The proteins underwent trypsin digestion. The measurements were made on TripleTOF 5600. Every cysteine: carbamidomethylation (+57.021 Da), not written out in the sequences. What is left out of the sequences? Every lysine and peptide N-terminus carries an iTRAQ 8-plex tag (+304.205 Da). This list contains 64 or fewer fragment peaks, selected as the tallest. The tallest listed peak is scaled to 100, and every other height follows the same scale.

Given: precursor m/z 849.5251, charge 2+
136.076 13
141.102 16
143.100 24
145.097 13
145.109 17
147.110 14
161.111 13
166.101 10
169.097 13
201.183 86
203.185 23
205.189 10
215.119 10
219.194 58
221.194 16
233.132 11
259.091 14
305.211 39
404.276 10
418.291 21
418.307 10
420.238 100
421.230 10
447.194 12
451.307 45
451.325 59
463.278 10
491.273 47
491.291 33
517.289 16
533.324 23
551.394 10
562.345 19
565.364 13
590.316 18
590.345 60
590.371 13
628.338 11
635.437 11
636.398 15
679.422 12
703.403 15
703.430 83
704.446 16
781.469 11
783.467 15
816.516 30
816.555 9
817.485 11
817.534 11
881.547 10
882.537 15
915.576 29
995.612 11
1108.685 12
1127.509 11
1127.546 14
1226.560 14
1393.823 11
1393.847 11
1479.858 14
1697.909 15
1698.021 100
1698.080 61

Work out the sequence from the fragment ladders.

Precursor: m/z 849.5251; charge: 2+; neutral mass: 1697.036 Da.

y ions in order from the C-terminus, measured from water plus a proton (19.018):
y1 451.325: +432.307 = K(+304.21)
y2 565.364: +114.039 = N
y3 636.398: +71.034 = A
y4 783.467: +147.069 = F
y5 882.537: +99.070 = V
y6 995.612: +113.075 = L/I
y7 1108.685: +113.073 = L/I
Spacing between the final y ion and MH+: 589.36 = a gap that could be E + R, or V + W, after taking off the terminal +304.21

The b series goes from the N-terminus, and its starting value is a proton (1.007):
b1 420.238: +419.231 = D with the terminal +304.21
b2 491.273: +71.035 = A
b3 590.345: +99.072 = V
b4 703.430: +113.085 = L/I
b5 816.516: +113.086 = L/I
b6 915.576: +99.060 = V

The match is DAVLLVFANK (calculated mass 1697.034 Da). Telling L from I takes more than these masses.

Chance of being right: 99%
Identified fragments: 451.33 y(1), 565.36 y(2), 636.40 y(3), 783.47 y(4), 882.54 y(5), 995.61 y(6), 1108.69 y(7), 420.24 b(1), 491.27 b(2), 590.35 b(3), 703.43 b(4), 816.52 b(5), 915.58 b(6), 463.28 a(2), 562.35 a(3), 305.21 cleaved tag